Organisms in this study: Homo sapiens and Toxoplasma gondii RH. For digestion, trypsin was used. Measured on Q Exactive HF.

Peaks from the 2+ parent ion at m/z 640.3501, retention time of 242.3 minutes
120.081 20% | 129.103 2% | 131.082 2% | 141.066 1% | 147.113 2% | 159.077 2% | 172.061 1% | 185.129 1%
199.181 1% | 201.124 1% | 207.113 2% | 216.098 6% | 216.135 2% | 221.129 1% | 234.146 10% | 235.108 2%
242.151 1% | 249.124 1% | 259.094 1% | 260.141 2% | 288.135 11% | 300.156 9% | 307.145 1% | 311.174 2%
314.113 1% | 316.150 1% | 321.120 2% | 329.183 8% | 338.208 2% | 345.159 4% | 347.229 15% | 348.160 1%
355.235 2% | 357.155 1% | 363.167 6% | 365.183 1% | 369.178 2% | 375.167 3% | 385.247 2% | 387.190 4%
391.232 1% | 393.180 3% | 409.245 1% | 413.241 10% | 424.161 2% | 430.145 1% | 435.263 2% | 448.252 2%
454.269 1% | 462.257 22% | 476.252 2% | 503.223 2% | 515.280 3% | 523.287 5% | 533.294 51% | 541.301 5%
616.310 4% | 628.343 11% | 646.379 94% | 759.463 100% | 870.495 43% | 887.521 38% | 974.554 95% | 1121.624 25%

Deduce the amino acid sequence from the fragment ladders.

Precursor at m/z 640.3501 and 2+, hence neutral mass 1278.686 Da.

Series: y; read from: C-terminus; start: water plus a proton (19.018):
y1 147.113: +128.095 = K
y2 234.146: +87.033 = S
y3 347.229: +113.083 = L/I
y4 462.257: +115.028 = D
y5 533.294: +71.037 = A
y6 646.379: +113.085 = L/I
y7 759.463: +113.084 = L/I
y8 887.521: +128.058 = Q
y9 974.554: +87.033 = S
y10 1121.624: +147.070 = F
Spacing between the final y ion and MH+: 158.07 = a mass that would fit A + S, or G + T

b series, reading in from the N-terminus, initial value a proton (1.007):
b2 159.077: +158.070 = a mass that would fit A + S, or G + T
b4 393.180: +234.103 = a mass that would fit A + Y, or F + S, or H + P

Putting the steps together: <gap 158.070>FSQLLADLSK. This is not a full sequence. L = Leu or Ile.

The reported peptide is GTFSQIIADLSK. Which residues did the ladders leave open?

Gap 158.070 -> GT (158.069)
The peptide's calculated mass is 1278.682 Da.

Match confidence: confident
Assignments: imm F at 120.081, y1-18 at 129.103, a2 at 131.082, b2-18 at 141.066, y1 at 147.113, b2 at 159.077, internal IA at 185.129, internal LS at 201.124, internal FS-28 at 207.113, internal SQ at 216.098, y2-18 at 216.135, internal TF-28 at 221.129, y2 at 234.146, internal FS at 235.108, internal QI at 242.151, internal TF at 249.124, b3-18 at 288.135, internal IAD at 300.156, internal SQI-18 at 311.174, internal DLS at 316.150, internal SQI at 329.183, internal FSQ-18 at 345.159, y3 at 347.229, internal QII at 355.235, internal FSQ at 363.167, a4 at 365.183, b4-18 at 375.167, internal ADLS at 387.190, b4 at 393.180, internal IIAD at 413.241, y8-18^2 at 435.263, y4 at 462.257, internal FSQI at 476.252, b5-18 at 503.223, y5-18 at 515.280, y5 at 533.294, b6-18 at 616.310, y6 at 646.379, y7 at 759.463, y8-17 at 870.495, y8 at 887.521, y9 at 974.554, y10 at 1121.624